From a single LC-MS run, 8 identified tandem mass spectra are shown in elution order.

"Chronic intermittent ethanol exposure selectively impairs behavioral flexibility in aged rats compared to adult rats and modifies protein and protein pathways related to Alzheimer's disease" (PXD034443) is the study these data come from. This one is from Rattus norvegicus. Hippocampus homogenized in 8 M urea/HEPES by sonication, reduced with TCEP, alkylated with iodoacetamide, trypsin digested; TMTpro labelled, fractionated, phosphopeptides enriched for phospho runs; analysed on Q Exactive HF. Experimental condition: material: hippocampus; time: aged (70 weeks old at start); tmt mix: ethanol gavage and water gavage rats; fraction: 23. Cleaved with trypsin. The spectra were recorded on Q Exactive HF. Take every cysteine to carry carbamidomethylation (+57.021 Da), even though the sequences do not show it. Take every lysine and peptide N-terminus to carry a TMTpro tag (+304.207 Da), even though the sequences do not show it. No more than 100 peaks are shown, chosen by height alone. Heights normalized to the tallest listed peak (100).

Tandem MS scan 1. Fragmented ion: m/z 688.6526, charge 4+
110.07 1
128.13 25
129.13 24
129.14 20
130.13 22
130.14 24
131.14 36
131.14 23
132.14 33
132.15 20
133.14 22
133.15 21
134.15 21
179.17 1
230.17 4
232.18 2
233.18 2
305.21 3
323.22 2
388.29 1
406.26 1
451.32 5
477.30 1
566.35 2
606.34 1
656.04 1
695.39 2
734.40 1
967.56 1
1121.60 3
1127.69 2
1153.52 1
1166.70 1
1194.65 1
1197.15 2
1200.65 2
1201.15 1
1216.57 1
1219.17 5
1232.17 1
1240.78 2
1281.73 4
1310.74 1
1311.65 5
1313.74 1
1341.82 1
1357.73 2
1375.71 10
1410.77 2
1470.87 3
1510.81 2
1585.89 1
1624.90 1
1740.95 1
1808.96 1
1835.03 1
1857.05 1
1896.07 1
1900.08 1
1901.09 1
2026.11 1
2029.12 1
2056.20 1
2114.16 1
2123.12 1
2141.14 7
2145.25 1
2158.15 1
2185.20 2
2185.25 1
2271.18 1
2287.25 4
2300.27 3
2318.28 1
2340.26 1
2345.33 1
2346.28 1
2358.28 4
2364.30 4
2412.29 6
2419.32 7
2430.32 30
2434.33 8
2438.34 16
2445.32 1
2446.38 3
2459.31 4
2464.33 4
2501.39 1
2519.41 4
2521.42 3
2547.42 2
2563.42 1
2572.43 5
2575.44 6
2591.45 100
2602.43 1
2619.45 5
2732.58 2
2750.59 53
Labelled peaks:
- 451.32: y1 +K
- 566.35: y2 +D
- 695.39: y3 +E
- 1127.69: y4 +K
- 1240.78: y5 +L
- 1341.82: y6 +T
- 1470.87: y7 +E
- 1585.89: y8 +D
- 406.26: b1 +T
- 477.30: b2 +A
- 606.34: b3 +E
- 734.40: b4 +Q
- 1166.70: b5 +K
- 1281.73: b6 +D
- 1410.77: b7 +E
- 1624.90: b9 +TL
- 305.21: intact tag
- 128.13: reporter
- 129.13: reporter
- 129.14: reporter
- 130.13: reporter
- 130.14: reporter
- 131.14: reporter
- 131.14: reporter
- 132.14: reporter
- 132.15: reporter
- 133.14: reporter
- 133.15: reporter
- 134.15: reporter
Top candidate: TAEQKDETLKEDK (0.90)
Mods: only the fixed ones
Formula: C95[13C]28H207N21[15N]8O39
Error: +0.2 ppm
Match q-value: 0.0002

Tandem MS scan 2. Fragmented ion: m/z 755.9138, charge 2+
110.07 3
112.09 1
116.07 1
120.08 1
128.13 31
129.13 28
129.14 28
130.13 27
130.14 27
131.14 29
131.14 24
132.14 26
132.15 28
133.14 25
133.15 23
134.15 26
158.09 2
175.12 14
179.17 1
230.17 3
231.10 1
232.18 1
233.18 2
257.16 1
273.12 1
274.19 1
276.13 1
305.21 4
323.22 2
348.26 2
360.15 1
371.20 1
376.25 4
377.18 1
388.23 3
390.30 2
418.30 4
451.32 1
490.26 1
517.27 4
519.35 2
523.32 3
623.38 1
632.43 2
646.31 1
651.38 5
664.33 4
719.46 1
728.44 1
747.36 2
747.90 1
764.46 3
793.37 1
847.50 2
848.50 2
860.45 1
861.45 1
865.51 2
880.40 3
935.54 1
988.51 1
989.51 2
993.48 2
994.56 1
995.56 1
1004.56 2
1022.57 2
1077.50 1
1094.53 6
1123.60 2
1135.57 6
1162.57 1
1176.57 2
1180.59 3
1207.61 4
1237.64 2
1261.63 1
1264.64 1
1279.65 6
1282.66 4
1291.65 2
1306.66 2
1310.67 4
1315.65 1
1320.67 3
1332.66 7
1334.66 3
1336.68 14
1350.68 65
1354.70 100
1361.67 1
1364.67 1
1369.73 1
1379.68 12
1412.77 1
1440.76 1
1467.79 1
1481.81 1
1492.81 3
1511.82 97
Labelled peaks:
- 175.12: y1 +R
- 274.19: y2 +V
- 388.23: y3 +N
- 517.27: y4 +E
- 646.31: y5 +E
- 747.36: y6 +T
- 860.45: y7 +L
- 988.51: y8 +Q
- 1135.57: y9 +F
- 376.25: b1 +A
- 523.32: b2 +F
- 651.38: b3 +Q
- 764.46: b4 +L
- 865.51: b5 +T
- 994.56: b6 +E
- 1123.60: b7 +E
- 1237.64: b8 +N
- 158.09: y1-17
- 257.16: y2-17
- 371.20: y3-17
- 847.50: b5-18
- 348.26: a1
- 623.38: a3
- 112.09: imm. R-17
- 120.08: imm. F
- 305.21: intact tag
- 128.13: reporter
- 129.13: reporter
- 129.14: reporter
- 130.13: reporter
- 130.14: reporter
- 131.14: reporter
- 131.14: reporter
- 132.14: reporter
- 132.15: reporter
- 133.14: reporter
- 133.15: reporter
- 134.15: reporter
- 861.45: y7 iso1
- 995.56: b6 iso1
Top candidate: AFQLTEENVR (0.90)
Mods: only the fixed ones
Formula: C60[13C]7H108N16[15N]2O21
Error: +1.2 ppm
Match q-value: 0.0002
Source protein: Mitochondrial poly(A) polymerase (Mtpap, D3ZPN5)

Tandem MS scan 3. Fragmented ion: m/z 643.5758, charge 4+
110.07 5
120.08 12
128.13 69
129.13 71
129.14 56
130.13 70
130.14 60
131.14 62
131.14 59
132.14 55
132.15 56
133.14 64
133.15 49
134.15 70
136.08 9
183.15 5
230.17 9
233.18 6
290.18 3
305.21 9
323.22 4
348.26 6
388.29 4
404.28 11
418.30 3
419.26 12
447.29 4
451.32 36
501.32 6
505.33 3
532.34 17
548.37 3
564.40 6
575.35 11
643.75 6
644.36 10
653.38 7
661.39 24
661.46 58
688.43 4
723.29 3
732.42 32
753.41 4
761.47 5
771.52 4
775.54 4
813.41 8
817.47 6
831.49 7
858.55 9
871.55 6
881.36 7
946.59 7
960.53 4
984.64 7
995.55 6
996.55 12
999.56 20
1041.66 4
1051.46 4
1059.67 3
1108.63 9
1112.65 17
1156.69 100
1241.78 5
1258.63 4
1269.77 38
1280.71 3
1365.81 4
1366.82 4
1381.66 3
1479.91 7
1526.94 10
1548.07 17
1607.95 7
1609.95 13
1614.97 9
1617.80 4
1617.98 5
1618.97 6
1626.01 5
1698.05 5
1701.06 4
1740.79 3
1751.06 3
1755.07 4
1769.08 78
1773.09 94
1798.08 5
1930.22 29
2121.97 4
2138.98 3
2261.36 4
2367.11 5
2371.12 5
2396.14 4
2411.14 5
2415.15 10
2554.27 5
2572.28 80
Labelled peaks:
- 723.29: y5
- 881.36: y7 +SA
- 1051.46: y9 +GL
- 447.29: b2 +AA
- 575.35: b3 +Q
- 688.43: b4 +L
- 817.47: b5 +E
- 348.26: a1
- 136.08: imm. Y
- 305.21: intact tag
- 128.13: reporter
- 129.13: reporter
- 129.14: reporter
- 130.13: reporter
- 130.14: reporter
- 131.14: reporter
- 131.14: reporter
- 132.14: reporter
- 132.15: reporter
- 133.14: reporter
- 133.15: reporter
- 134.15: reporter
Top candidate: AAQLEPITYTQGLSACEQMR (0.90)
Mods: only the fixed ones
Formula: C103[13C]7H180N28[15N]2O36S2
Error: -2.0 ppm
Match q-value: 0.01
Source protein: RCG21806 (Rhof, A6J167)

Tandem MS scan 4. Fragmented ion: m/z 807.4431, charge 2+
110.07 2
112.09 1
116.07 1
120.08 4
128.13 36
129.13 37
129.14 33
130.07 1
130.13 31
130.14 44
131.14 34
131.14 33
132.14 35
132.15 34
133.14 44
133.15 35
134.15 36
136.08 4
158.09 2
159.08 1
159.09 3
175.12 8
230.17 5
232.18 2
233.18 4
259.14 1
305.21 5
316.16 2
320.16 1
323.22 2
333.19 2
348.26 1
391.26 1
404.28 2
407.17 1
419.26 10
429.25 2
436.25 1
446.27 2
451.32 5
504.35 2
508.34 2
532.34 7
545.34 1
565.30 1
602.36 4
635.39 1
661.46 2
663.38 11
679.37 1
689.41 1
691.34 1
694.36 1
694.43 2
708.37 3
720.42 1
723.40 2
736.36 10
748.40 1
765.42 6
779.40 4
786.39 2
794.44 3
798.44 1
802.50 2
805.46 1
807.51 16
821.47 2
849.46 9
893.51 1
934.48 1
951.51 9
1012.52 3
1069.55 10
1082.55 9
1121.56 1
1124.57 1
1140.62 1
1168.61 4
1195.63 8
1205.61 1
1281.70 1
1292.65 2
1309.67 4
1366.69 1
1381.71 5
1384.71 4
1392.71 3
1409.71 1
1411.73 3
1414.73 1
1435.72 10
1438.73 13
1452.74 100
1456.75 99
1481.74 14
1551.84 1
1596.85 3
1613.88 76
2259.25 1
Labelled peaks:
- 175.12: y1 +R
- 333.19: y3 +GT
- 446.27: y4 +L
- 545.34: y5 +V
- 602.36: y6 +G
- 765.42: y7 +Y
- 951.51: y8 +W
- 1082.55: y9 +M
- 1195.63: y10 +L
- 419.26: b1 +N
- 532.34: b2 +L
- 663.38: b3 +M
- 849.46: b4 +W
- 1012.52: b5 +Y
- 1069.55: b6 +G
- 1168.61: b7 +V
- 1281.70: b8 +L
- 158.09: y1-17
- 259.14: y2-17
- 316.16: y3-17
- 429.25: y4-17
- 748.40: y7-17
- 934.48: y8-17
- 391.26: a1
- 504.35: a2
- 635.39: a3
- 821.47: a4
- 1140.62: a7
- 798.44: prec-18^2
- 1613.88: prec
- 320.16: internal YGV
- 407.17: internal WYG
- 112.09: imm. R-17
- 136.08: imm. Y
- 159.09: imm. W
- 305.21: intact tag
- 128.13: reporter
- 129.13: reporter
- 129.14: reporter
- 130.13: reporter
- 130.14: reporter
- 131.14: reporter
- 131.14: reporter
- 132.14: reporter
- 132.15: reporter
- 133.14: reporter
- 133.15: reporter
- 134.15: reporter
Top candidate: NLMWYGVLGTR (0.99)
Mods: only the fixed ones
Formula: C68[13C]7H117N17[15N]2O18S
Error: -0.2 ppm
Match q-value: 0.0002

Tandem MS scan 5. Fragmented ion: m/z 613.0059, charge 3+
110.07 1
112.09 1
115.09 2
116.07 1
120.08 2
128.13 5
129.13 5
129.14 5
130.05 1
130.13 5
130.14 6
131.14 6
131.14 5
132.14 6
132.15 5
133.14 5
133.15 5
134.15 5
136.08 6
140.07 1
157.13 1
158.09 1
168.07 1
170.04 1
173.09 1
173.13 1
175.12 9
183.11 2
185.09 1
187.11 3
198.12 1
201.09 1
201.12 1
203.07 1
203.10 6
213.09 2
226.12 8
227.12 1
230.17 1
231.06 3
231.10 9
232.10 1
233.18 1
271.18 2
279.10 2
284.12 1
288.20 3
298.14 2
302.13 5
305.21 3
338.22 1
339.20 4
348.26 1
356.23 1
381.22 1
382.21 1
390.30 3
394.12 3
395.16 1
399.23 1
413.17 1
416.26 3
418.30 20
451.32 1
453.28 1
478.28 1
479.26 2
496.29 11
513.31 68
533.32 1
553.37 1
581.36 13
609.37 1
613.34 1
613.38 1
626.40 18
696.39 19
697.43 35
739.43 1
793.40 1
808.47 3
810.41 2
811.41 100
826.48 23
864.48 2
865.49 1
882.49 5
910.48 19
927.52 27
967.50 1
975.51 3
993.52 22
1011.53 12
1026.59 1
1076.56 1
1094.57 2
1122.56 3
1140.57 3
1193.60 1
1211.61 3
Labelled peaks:
- 175.12: y1 +R
- 288.20: y2 +L
- 416.26: y3 +Q
- 513.31: y4 +P
- 626.40: y5 +L
- 697.43: y6 +A
- 826.48: y7 +E
- 927.52: y8 +T
- 1026.59: y9 +V
- 418.30: b1 +L
- 581.36: b2 +Y
- 696.39: b3 +D
- 811.41: b4 +D
- 910.48: b5 +V
- 1011.53: b6 +T
- 1140.57: b7 +E
- 1211.61: b8 +A
- 158.09: y1-17
- 271.18: y2-17
- 399.23: y3-17
- 496.29: y4-17
- 609.37: y5-17
- 808.47: y7-18
- 793.40: b4-18
- 993.52: b6-18
- 1122.56: b7-18
- 1193.60: b8-18
- 390.30: a1
- 553.37: a2
- 882.49: a5
- 173.09: internal EA-28
- 173.13: internal VT-28
- 183.11: internal VT-18
- 198.12: internal PQ-28
- 201.09: internal EA
- 201.12: internal VT
- 203.07: internal DD-28
- 203.10: internal TE-28
- 213.09: internal TE-18
- 226.12: internal PQ
- 231.06: internal DD
- 231.10: internal TE
- 279.10: internal YD
- 284.12: internal TEA-18
- 302.13: internal TEA
- 339.20: internal LPQ
- 394.12: internal YDD
- 112.09: imm. R-17
- 136.08: imm. Y
- 305.21: intact tag
- 128.13: reporter
- 129.13: reporter
- 129.14: reporter
- 130.13: reporter
- 130.14: reporter
- 131.14: reporter
- 131.14: reporter
- 132.14: reporter
- 132.15: reporter
- 133.14: reporter
- 133.15: reporter
- 134.15: reporter
- 227.12: internal PQ iso1
- 232.10: internal TE iso1
Top candidate: LYDDVTEALPQLR (0.99)
Mods: only the fixed ones
Formula: C76[13C]7H134N18[15N]2O26
Error: +0.3 ppm
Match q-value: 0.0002
Source protein: Probable proline--tRNA ligase, mitochondrial (Pars2, Q5M7W7)

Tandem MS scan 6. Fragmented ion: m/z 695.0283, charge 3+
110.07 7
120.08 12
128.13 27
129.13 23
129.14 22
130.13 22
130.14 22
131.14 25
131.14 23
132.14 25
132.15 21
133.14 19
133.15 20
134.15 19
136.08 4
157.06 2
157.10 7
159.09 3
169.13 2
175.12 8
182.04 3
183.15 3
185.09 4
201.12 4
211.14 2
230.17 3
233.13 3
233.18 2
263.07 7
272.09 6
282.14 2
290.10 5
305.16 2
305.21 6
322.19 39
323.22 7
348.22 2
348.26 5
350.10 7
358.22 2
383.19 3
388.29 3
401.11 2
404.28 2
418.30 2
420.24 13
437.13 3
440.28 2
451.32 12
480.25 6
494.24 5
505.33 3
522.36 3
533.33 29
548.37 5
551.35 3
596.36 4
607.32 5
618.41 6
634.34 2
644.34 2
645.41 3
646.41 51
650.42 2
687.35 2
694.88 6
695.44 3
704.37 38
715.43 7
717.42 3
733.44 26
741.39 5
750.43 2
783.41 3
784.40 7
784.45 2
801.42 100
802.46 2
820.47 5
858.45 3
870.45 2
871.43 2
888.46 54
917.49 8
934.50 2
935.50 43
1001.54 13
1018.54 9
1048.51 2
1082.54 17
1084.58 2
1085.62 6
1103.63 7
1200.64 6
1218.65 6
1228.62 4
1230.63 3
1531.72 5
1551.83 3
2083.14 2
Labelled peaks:
- 175.12: y1 +R
- 322.19: y2 +F
- 494.24: y4 +GD
- 607.32: y5 +L
- 704.37: y6 +P
- 801.42: y7 +P
- 888.46: y8 +S
- 1001.54: y9 +I
- 420.24: b1 +D
- 533.33: b2 +L
- 646.41: b3 +L
- 733.44: b4 +S
- 820.47: b5 +S
- 935.50: b6 +D
- 1082.54: b7 +M[Oxidation]
- 305.16: y2-17
- 687.35: y6-17
- 783.41: y7-18
- 784.40: y7-17
- 870.45: y8-18
- 871.43: y8-17
- 1084.58: y10-64
- 715.43: b4-18
- 802.46: b5-18
- 917.49: b6-18
- 1018.54: b7-64
- 1218.65: b9-64
- 505.33: a2
- 618.41: a3
- 157.10: internal SP-28
- 183.15: internal PL-28
- 185.09: internal SP
- 201.12: internal LS
- 211.14: internal PL
- 263.07: internal DM[Oxidation]
- 272.09: internal SSD-18
- 282.14: internal SPP
- 290.10: internal SSD
- 350.10: internal SDM[Oxidation]
- 383.19: internal PLGD
- 437.13: internal SSDM[Oxidation]
- 480.25: internal PPLGD
- 120.08: imm. F
- 305.21: intact tag
- 128.13: reporter
- 129.13: reporter
- 129.14: reporter
- 130.13: reporter
- 130.14: reporter
- 131.14: reporter
- 131.14: reporter
- 132.14: reporter
- 132.15: reporter
- 133.14: reporter
- 133.15: reporter
- 134.15: reporter
Top candidate: DLLSSDM[Oxidation]ISPPLGDFR (0.99)
Mods: oxidation on M7
Formula: C85[13C]7H148N20[15N]2O30S
Error: +0.1 ppm
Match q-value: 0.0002
Source protein: Cdc42 effector protein 2 (Cdc42ep2, Q5PQP4)

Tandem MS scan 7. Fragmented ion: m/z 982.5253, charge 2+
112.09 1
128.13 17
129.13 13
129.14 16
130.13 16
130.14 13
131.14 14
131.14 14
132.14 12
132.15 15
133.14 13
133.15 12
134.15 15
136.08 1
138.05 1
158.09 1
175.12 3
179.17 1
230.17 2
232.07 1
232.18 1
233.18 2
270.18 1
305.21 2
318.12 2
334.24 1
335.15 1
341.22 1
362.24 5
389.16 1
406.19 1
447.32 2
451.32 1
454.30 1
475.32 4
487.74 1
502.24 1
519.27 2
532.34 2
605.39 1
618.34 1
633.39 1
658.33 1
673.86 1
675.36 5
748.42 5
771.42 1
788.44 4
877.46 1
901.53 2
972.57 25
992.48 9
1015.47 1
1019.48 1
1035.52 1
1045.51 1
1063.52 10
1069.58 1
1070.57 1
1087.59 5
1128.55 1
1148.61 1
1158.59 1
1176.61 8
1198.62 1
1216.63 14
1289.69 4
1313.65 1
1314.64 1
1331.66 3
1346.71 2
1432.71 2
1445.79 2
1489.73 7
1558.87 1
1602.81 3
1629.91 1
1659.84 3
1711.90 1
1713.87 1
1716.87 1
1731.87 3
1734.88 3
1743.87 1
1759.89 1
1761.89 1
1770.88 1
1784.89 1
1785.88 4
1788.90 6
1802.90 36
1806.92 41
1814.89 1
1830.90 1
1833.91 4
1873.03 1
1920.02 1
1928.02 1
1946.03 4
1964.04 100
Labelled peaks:
- 175.12: y1 +R
- 335.15: y2 +C
- 406.19: y3 +A
- 519.27: y4 +L
- 618.34: y5 +V
- 675.36: y6 +G
- 788.44: y7 +I
- 901.53: y8 +I
- 972.57: y9 +A
- 1087.59: y10 +D
- 1216.63: y11 +E
- 1331.66: y12 +D
- 1432.71: y13 +T
- 1489.73: y14 +G
- 1602.81: y15 +L
- 362.24: b1 +G
- 475.32: b2 +L
- 532.34: b3 +G
- 633.39: b4 +T
- 748.42: b5 +D
- 877.46: b6 +E
- 992.48: b7 +D
- 1063.52: b8 +A
- 1176.61: b9 +I
- 1289.69: b10 +I
- 1346.71: b11 +G
- 1445.79: b12 +V
- 1558.87: b13 +L
- 1629.91: b14 +A
- 158.09: y1-17
- 318.12: y2-17
- 389.16: y3-17
- 502.24: y4-17
- 658.33: y6-17
- 771.42: y7-17
- 1069.58: y10-18
- 1070.57: y10-17
- 1198.62: y11-18
- 1313.65: y12-18
- 1314.64: y12-17
- 1045.51: b8-18
- 1158.59: b9-18
- 334.24: a1
- 447.32: a2
- 605.39: a4
- 1035.52: a8
- 1148.61: a9
- 1964.04: prec
- 270.18: internal IGV
- 341.22: internal GVLA
- 112.09: imm. R-17
- 305.21: intact tag
- 128.13: reporter
- 129.13: reporter
- 129.14: reporter
- 130.13: reporter
- 130.14: reporter
- 131.14: reporter
- 131.14: reporter
- 132.14: reporter
- 132.15: reporter
- 133.14: reporter
- 133.15: reporter
- 134.15: reporter
Top candidate: GLGTDEDAIIGVLACR (0.99)
Mods: only the fixed ones
Formula: C77[13C]7H143N21[15N]2O28S
Error: -0.4 ppm
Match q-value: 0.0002
Source protein: Annexin A4 (Anxa4, P55260)

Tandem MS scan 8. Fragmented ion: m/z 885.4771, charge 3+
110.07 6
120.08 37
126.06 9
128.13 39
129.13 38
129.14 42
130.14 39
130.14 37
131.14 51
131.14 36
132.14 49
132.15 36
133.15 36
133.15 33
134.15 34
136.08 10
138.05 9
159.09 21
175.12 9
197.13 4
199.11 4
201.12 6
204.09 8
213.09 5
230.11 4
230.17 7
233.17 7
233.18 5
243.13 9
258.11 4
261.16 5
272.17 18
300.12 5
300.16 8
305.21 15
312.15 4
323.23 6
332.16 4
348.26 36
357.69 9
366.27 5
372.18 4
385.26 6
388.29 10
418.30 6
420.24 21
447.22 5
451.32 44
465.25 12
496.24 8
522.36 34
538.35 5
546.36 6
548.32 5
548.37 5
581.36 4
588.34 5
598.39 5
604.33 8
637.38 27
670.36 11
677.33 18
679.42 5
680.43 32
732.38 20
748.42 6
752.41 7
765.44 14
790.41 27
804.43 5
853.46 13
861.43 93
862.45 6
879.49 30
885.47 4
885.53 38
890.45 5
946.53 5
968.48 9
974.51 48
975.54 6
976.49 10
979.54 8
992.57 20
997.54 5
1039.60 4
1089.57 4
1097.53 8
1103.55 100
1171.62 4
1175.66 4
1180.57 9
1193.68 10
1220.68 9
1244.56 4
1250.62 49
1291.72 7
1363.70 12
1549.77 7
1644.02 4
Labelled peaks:
- 451.32: y1 +K
- 522.36: y2 +A
- 637.38: y3 +D
- 765.44: y4 +Q
- 879.49: y5 +N
- 992.57: y6 +L
- 1220.68: y8 +DI
- 1291.72: y9 +A
- 420.24: b1 +D
- 604.33: b3 +PS
- 732.38: b4 +Q
- 861.43: b5 +E
- 974.51: b6 +L
- 1103.55: b7 +E
- 1250.62: b8 +F
- 1363.70: b9 +I
- 1549.77: b11 +AD
- 748.42: y4-17
- 862.45: y5-17
- 975.54: y6-17
- 230.11: internal QE-28
- 233.17: internal FI-28
- 243.13: internal EL
- 258.11: internal QE
- 261.16: internal FI
- 300.16: internal IAD
- 372.18: internal ELE
- 447.22: internal FIAD
- 120.08: imm. F
- 305.21: intact tag
- 128.13: reporter
- 129.13: reporter
- 129.14: reporter
- 130.14: reporter
- 130.14: reporter
- 131.14: reporter
- 131.14: reporter
- 132.14: reporter
- 132.15: reporter
- 133.15: reporter
- 133.15: reporter
- 134.15: reporter
Top candidate: DPSQELEFIADILNQDAK (0.99)
Mods: only the fixed ones
Formula: C105[13C]14H190N24[15N]4O39
Error: -0.1 ppm
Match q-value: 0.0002
Source protein: Protein farnesyltransferase/geranylgeranyltransferase type-1 subunit alpha (Fnta, Q04631)